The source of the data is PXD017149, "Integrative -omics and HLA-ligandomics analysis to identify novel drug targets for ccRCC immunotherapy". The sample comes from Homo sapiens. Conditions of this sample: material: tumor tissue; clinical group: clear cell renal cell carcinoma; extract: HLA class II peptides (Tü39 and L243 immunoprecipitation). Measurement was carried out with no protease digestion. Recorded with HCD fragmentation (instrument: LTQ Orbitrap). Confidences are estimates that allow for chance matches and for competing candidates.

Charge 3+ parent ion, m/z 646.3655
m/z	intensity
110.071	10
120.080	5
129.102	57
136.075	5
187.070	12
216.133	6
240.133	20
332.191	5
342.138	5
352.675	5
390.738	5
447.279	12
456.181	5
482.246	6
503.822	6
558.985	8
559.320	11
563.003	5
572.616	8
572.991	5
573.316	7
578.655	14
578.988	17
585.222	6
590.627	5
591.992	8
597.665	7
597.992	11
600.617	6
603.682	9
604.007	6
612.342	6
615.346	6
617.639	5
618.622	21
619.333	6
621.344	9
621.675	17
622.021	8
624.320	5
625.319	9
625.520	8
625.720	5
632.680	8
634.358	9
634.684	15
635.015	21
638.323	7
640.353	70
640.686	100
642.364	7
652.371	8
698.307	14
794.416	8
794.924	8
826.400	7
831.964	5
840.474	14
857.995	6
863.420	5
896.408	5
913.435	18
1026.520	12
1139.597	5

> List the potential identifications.
- EKGKNIKIISKIENHEG (99%)

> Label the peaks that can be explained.
  110.071 immonium H
  187.070 y2-H2O
  216.133 int SK
  240.133 b2-H2O
  342.138 y3
  390.738 b7-H2O++
  447.279 b8-H2O++
  456.181 y4
  503.822 b9-H2O++
  585.222 y5
  634.358 y11++
  640.353 precursor-H2O+++
  640.686 precursor-NH3+++
  652.371 b6-H2O
  698.307 y6
  826.400 y7
  831.964 y15-NH3++
  840.474 y15++
  857.995 b15-H2O++
  896.408 y8-NH3
  913.435 y8
  1026.520 y9
  1139.597 y10

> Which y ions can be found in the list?
y3, y4, y5, y6, y7, y8, y9, y10, y11 and y15.

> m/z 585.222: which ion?
Identity of m/z 585.222: y5 - the last 5 residues (ENHEG), charge 1+.

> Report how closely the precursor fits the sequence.
Calc. m/z 646.3653, error +0.3 ppm.